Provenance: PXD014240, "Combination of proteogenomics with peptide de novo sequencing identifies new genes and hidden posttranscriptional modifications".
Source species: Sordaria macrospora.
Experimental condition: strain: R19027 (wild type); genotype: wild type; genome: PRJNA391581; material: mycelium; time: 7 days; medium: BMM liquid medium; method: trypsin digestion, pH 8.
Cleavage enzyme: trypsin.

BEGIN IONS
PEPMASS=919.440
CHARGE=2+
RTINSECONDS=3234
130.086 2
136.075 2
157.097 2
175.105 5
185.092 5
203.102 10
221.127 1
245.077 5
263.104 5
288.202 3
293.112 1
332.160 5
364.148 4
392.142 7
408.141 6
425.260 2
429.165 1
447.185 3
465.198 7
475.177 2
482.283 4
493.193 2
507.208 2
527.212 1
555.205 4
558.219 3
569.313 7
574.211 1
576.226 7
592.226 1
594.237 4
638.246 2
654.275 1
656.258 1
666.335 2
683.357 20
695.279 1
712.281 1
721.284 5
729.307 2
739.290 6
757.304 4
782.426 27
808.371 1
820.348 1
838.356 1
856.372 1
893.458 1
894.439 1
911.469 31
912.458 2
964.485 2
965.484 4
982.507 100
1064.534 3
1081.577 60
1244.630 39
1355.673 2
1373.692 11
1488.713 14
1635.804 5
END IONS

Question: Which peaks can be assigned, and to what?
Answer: 136.075 = imm Y, 175.105 = a2+, 185.092 = b2-H2O+, 203.102 = b2+, 245.077 = int DE, 263.104 = int FD, 288.202 = y2+, 293.112 = int EY, 332.160 = b3-H2O+, 364.148 = int TFD, 392.142 = int FDE, 408.141 = int DEY, 425.260 = y3+, 447.185 = b4-H2O+, 465.198 = b4+, 482.283 = y4+, 493.193 = int TFDE, 507.208 = int DEYV, 555.205 = int FDEY, 569.313 = y5+, 576.226 = b5-H2O+, 594.237 = b5+, 666.335 = y6-NH3+, 683.357 = y6+, 729.307 = a6+, 739.290 = b6-H2O+, 757.304 = b6+, 782.426 = y7+, 838.356 = b7-H2O+, 856.372 = b7+, 893.458 = y8-H2O+, 894.439 = y8-NH3+, 911.469 = y8+, 964.485 = y9-H2O+, 965.484 = y9-NH3+, 982.507 = y9+, 1064.534 = y10-NH3+, 1081.577 = y10+, 1244.630 = y11+, 1355.673 = y12-H2O+, 1373.692 = y12+, 1488.713 = y13+

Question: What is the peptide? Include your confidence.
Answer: TTFDEYVAEVNSGHLR
Match confidence: 0.99
Runners-up: -

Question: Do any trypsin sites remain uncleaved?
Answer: Zero.

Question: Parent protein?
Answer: V-type proton ATPase subunit H (SMACR_04272, A0A8S9A232), residues 361 to 376.

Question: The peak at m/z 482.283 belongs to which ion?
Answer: It is y4+ at m/z 482.283: the last 4 residues (GHLR), charge 1+.